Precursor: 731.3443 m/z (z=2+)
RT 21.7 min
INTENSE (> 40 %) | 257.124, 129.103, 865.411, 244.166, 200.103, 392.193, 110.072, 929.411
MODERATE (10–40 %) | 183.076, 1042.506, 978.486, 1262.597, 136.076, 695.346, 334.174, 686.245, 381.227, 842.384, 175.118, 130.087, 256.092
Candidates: {"AQGYISM[Oxidation]GDAAHPK": "secure, 99%"}
Mods: oxidation on M7; Molecular formula: C62H96N18O21S; Theoretical neutral mass: 1460.6718 Da; Error: +1.5 ppm; Intensity explained: 84%; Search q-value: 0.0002; From protein: Uncharacterized protein (DPMN_121836, A0A9D4GNJ1); Neutral mass: 1460.674 Da; Order taken from the database: A1-Q2, G8-A11, P13-K14
Fragment matches: 257.124 b3, 129.103 y1-18, 865.411 y9-64, 244.166 y2, 200.103 b2, 110.072 H immonium, 929.411 y9, 183.076 b2-17, 1042.506 y10, 1262.597 y12, 136.076 Y immonium, 695.346 y7, 334.174 internal GYI, 381.227 y3, 842.384 y8, 130.087 y1-17

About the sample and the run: Material from Dreissena polymorpha was analysed. The protease used was trypsin. The peptides were measured on Q Exactive.